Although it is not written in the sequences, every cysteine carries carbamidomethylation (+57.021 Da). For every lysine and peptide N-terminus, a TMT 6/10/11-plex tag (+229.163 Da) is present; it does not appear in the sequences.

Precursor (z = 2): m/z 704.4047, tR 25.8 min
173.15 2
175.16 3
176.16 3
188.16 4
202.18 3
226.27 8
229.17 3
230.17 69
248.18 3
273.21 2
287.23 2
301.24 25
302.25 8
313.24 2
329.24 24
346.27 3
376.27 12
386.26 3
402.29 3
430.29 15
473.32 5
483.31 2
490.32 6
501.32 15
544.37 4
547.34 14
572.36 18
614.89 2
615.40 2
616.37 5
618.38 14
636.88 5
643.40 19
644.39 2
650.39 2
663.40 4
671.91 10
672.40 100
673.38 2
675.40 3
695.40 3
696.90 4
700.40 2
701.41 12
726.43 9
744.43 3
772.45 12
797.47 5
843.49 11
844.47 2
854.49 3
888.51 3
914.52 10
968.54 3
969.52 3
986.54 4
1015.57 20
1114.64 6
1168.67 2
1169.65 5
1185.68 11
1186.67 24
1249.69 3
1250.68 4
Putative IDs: {"VTAAAM[Oxidation]AGNK": 0.99}
Mods: oxidation on M6
Formula: C54[13C]8H108N14[15N]2O18S
Calculated mass: 1406.7957 Da
Mass error: -0.6 ppm
Matched intensity: 73%
Backbone bonds with an ion: 9 of 9
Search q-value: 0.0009
Organism: Homo sapiens
Peak labels: 230.17 = cleaved tag | 301.24 = a1 | 329.24 = b1 | 376.27 = y1 | 402.29 = a2 | 430.29 = b2 | 473.32 = a3 | 483.31 = b3-H2O | 490.32 = y2 | 501.32 = b3 | 544.37 = a4 | 547.34 = y3 | 572.36 = b4 | 615.40 = a5 | 618.38 = y4 | 643.40 = b5 | 672.40 = p-CH4SO^2 | 695.40 = p-H2O^2 | 701.41 = y5-CH4SO | 726.43 = b6-CH4SO | 772.45 = y6-CH4SO | 797.47 = b7-CH4SO | 843.49 = y7-CH4SO | 854.49 = b8-CH4SO | 914.52 = y8-CH4SO | 968.54 = b9-CH4SO | 1015.57 = y9-CH4SO

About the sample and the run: Sampled organism(s): Homo sapiens. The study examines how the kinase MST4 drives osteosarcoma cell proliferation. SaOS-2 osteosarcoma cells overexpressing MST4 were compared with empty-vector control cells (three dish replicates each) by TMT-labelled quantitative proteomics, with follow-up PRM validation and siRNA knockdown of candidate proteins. Digested with trypsin. Note that the data were acquired on Orbitrap Fusion with HCD fragmentation.